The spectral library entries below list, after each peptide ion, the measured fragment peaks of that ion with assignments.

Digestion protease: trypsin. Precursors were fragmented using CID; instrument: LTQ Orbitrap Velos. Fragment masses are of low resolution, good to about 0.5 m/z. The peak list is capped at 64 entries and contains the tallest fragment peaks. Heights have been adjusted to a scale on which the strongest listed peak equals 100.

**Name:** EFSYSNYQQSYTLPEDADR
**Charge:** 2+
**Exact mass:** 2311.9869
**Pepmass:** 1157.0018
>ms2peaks
'361.18','3' y3
'476.24','3' y4
'684.34','3' y6-H2O
'702.29','100' y6
'703.32','20' y6 isotope
'815.44','15' y7
'816.40','5' y7 isotope
'873.45','5' b7-H2O
'874.31','4'
'916.46','22' y8
'917.43','7' y8 isotope
'985.18','2'
'1002.30','2' b8-NH3
'1018.86','3' y17++
'1019.63','2'
'1048.23','2'
'1079.48','7' y9
'1080.49','4' y9 isotope
'1125.00','3'
'1125.68','3'
'1129.51','5' b9-H2O
'1130.60','5' b9-H2O isotope
'1139.30','9'
'1140.23','6'
'1166.61','5' y10
'1167.54','2' y10 isotope
'1216.55','3' b10-H2O
'1235.52','2'
'1277.62','3' y11-NH3
'1294.58','6' y11
'1295.69','5' y11 isotope
'1344.71','2'
'1361.60','3'
'1362.54','4'
'1380.51','4' b11-NH3
'1397.59','4' b11
'1398.56','3' b11 isotope
'1404.70','2' y12-H2O
'1405.64','4' y12-NH3
'1422.61','5' y12
'1423.58','6'
'1462.70','3'
'1463.48','3'
'1480.54','3' b12-H2O
'1481.67','3'
'1498.53','4' b12
'1499.55','2' b12 isotope
'1558.42','2'
'1559.59','3'
'1575.62','14'
'1576.59','9'
'1577.58','4'
'1585.68','3' y13
'1592.98','4'
'1593.67','19' b13-H2O
'1594.69','16'
'1595.70','5'
'1611.62','28' b13
'1612.61','15' b13 isotope
'1613.44','2'
'1699.72','3' y14
'1786.83','4' y15
'1787.85','2' y15 isotope
'1849.12','2'
$$$$
Posterior probability: 0.99

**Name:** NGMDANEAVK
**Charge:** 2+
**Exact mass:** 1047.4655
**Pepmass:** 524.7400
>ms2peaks
'171.97','3' b2
'210.01','3'
'234.06','3'
'246.07','3' y2
'275.12','3' a3
'286.02','6' b3-NH3
'292.12','3'
'303.03','25' b3
'310.12','7'
'317.16','4' y3
'400.19','2' b4-H2O
'401.16','5' b4-NH3
'416.21','3'
'418.12','11' b4
'430.76','3'
'439.17','9' y8++
'444.19','2'
'446.14','5' y4
'467.51','7'
'472.20','9' b5-NH3
'474.34','2'
'484.38','2'
'488.57','3'
'489.22','4' b5
'490.22','5'
'491.47','3'
'492.51','8'
'493.40','4'
'496.25','2'
'497.41','7'
'498.57','3'
'502.12','2'
'503.09','2'
'506.35','29'
'507.30','51'
'508.24','5'
'512.18','4'
'513.05','3'
'515.06','38'
'515.76','71' precursor-H2O++
'560.27','17' y5
'631.32','25' y6
'705.42','2'
'715.22','3' b7-NH3
'728.32','3' y7-H2O
'732.18','3' b7
'746.32','100' y7
'747.32','8' y7 isotope
'769.23','2'
'786.23','3' b8-NH3
'787.31','3'
'803.32','3' b8
'819.36','2'
'832.32','4'
'867.29','3'
'868.27','5'
'877.32','18' y8
'878.23','3' y8 isotope
'884.40','3' b9-H2O
'885.28','10' b9-NH3
'901.70','2'
'902.35','7' b9
'934.33','4' y9
'944.39','8'
$$$$
Posterior probability: 0.99

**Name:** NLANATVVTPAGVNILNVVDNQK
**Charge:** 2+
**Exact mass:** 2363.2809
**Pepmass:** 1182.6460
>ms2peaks
'467.15','3' b5-NH3
'504.25','3' y4
'568.35','4' b6-NH3
'603.33','3' y5
'632.27','3'
'649.31','6'
'666.26','6' b7-H2O
'667.37','5'
'748.46','3'
'749.37','5'
'765.52','4' b8-H2O
'766.39','9' b8-NH3
'783.35','8' b8
'816.47','11' y7
'831.61','2'
'849.45','7'
'850.53','4'
'866.41','8' b9-H2O
'867.47','7'
'884.55','9' b9
'929.41','8' y8
'1035.30','2'
'1092.66','2' b12-NH3
'1150.49','2'
'1155.76','6'
'1156.59','17' y10
'1157.56','4' y10 isotope
'1165.23','11'
'1208.65','4' b13
'1209.65','2' b13 isotope
'1312.65','10' y12
'1313.72','4' y12 isotope
'1334.81','3'
'1383.79','2' y13
'1417.69','9' b15-H2O
'1418.78','3'
'1435.72','4' b15
'1463.02','4'
'1463.86','4'
'1464.77','2'
'1480.73','100' y14
'1481.71','37' y14 isotope
'1531.81','2' b16-NH3
'1537.88','2'
'1548.86','5' b16
'1549.91','2' b16 isotope
'1564.74','3' y15-NH3
'1581.75','62' y15
'1582.79','26' y15 isotope
'1662.79','3'
'1663.76','2'
'1680.90','34' y16
'1681.81','13' y16 isotope
'1762.00','6'
'1779.80','8' y17
'1780.97','5' y17 isotope
'1843.02','3' b19-H2O
'1860.89','5' b19
'1861.82','4' b19 isotope
'1881.00','7' y18
'1882.10','2' y18 isotope
'1952.00','3' y19
'1975.89','3' b20
'1977.01','2' b20 isotope
$$$$
Posterior probability: 0.99

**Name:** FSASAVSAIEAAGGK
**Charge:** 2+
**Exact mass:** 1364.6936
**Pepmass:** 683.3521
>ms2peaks
'261.08','6' y3
'299.09','6'
'398.19','6'
'403.22','10' y5
'418.26','5'
'428.16','5'
'446.17','8' b5-H2O
'457.23','7'
'463.97','12'
'525.40','5'
'527.28','8'
'532.27','19' y6
'533.39','7' y6 isotope
'535.41','6'
'545.29','17' b6-H2O
'546.34','4' b6-H2O isotope
'549.26','19'
'551.34','6'
'553.35','5'
'563.27','12' b6
'586.25','5'
'588.41','4'
'589.56','4'
'591.56','5'
'597.62','4'
'604.67','6'
'632.30','5' b7-H2O
'645.29','37' y7
'646.31','4' y7 isotope
'650.37','9' b7
'651.51','7'
'656.54','8'
'660.66','5'
'661.62','7'
'662.37','13'
'665.20','31'
'666.04','19'
'668.47','5'
'671.01','6'
'673.99','35' precursor-H2O++
'674.94','5'
'703.43','7' b8-H2O
'716.41','34' y8
'717.46','6' y8 isotope
'721.42','6' b8
'757.45','5'
'775.42','10'
'799.51','7'
'803.44','100' y9
'804.54','14' y9 isotope
'816.42','6' b9-H2O
'817.50','4' b9-H2O isotope
'834.45','8' b9
'839.45','6'
'840.45','5'
'902.53','65' y10
'903.47','14' y10 isotope
'925.54','12'
'926.57','5'
'963.42','6' b10
'973.51','21' y11
'1060.58','15' y12
'1105.55','8' b12
'1131.51','10' y13
$$$$
Posterior probability: 0.99

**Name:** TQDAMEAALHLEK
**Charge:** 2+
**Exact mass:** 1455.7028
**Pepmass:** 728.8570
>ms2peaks
'229.97','9' b2
'345.09','19' b3
'389.20','19' y3
'407.15','11'
'408.23','9'
'416.22','10' b4
'526.28','48' y4
'527.25','9' y4 isotope
'556.94','9' y10++
'602.26','10'
'614.04','33'
'614.88','13'
'639.37','32' y5
'640.39','11' y5 isotope
'658.03','11'
'669.58','11'
'676.26','9' b6
'678.47','11' y12++
'685.41','10'
'689.54','11'
'690.36','15'
'693.53','11'
'702.38','46'
'710.46','100' y6
'711.39','49' y6 isotope
'712.33','9'
'719.56','18'
'781.40','64' y7
'782.41','21' y7 isotope
'815.47','9'
'818.13','11'
'836.38','36'
'837.39','11'
'892.30','12'
'900.17','19'
'901.35','30'
'902.37','19'
'910.39','79' y8
'911.50','27' y8 isotope
'914.39','9' b9-NH3
'931.41','11' b9
'937.37','30'
'938.37','11'
'971.57','9'
'1000.09','14'
'1013.35','14'
'1014.42','34'
'1015.43','41'
'1016.41','10'
'1041.50','59' y9
'1042.51','24' y9 isotope
'1049.47','9'
'1068.39','20' b10
'1100.43','21'
'1101.48','15'
'1112.53','35' y10
'1113.49','36'
'1114.50','18'
'1181.50','20' b11
'1182.55','9' b11 isotope
'1227.51','77' y11
'1228.61','39' y11 isotope
'1310.54','22' b12
'1311.56','10' b12 isotope
$$$$
Posterior probability: 0.99